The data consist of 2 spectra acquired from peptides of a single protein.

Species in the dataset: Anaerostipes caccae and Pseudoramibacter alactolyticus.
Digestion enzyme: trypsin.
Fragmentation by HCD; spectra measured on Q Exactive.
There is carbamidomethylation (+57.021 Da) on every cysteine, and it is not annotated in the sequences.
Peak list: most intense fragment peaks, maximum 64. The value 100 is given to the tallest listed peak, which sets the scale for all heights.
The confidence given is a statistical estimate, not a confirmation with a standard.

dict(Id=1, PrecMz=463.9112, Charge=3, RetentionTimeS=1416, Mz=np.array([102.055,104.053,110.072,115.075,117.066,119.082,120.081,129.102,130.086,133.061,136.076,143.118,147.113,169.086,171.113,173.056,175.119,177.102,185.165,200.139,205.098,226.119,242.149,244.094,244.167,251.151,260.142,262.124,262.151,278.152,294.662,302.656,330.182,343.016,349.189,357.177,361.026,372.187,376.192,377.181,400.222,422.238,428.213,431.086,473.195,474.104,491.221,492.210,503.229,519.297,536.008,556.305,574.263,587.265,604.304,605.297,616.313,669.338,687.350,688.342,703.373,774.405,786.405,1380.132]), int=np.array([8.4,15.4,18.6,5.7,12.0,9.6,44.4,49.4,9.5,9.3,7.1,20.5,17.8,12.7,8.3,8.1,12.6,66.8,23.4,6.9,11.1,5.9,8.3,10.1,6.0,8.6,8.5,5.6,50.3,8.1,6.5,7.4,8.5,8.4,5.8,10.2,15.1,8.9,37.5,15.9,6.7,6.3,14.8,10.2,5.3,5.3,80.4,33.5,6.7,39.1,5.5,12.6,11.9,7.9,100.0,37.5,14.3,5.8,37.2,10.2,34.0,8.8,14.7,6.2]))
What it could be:
1. MKN(+0.98)GALAVIDNSR 0.95
Assignments:
104.053,imm M
175.119,y(1)+
242.149,int GAL
244.094,int N(+0.98)GA
260.142,b(2)+
262.151,y(2)+
302.656,y(5)++
357.177,int N(+0.98)GAL
372.187,int KN(+0.98)GA
376.192,y(3)+
491.221,y(4)+
503.229,b(5)+
604.304,y(5)+
616.313,b(6)+
669.338,b(7)-H2O+
687.350,b(7)+
703.373,y(6)+
774.405,y(7)+
786.405,b(8)+

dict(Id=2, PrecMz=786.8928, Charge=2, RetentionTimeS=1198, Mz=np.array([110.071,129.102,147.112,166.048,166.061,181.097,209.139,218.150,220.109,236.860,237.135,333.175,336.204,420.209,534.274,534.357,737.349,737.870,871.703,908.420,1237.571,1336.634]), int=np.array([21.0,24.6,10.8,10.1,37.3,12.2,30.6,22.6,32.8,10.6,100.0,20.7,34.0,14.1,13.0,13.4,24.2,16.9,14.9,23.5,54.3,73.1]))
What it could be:
1. VHVESICTQVSN(+0.98)AK 0.98
Assignments:
110.071,imm H
129.102,y(1)-H2O+
147.112,y(1)+
209.139,a(2)+
218.150,y(2)+
237.135,b(2)+
333.175,y(3)+
336.204,b(3)+
420.209,y(4)+
534.274,b(5)-H2O+
737.349,y(13)++
908.420,y(8)+
1237.571,y(11)+
1336.634,y(12)+

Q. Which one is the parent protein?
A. Oxidoreductase, NAD-binding domain protein (ANACAC_02141, B0MFP2, Anaerostipes caccae).

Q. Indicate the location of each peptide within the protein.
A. VHVESICTQVSNAK (15-28), MKNGALAVIDNSR (220-232).

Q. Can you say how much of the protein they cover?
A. 27 of 337 amino acid residues (8%).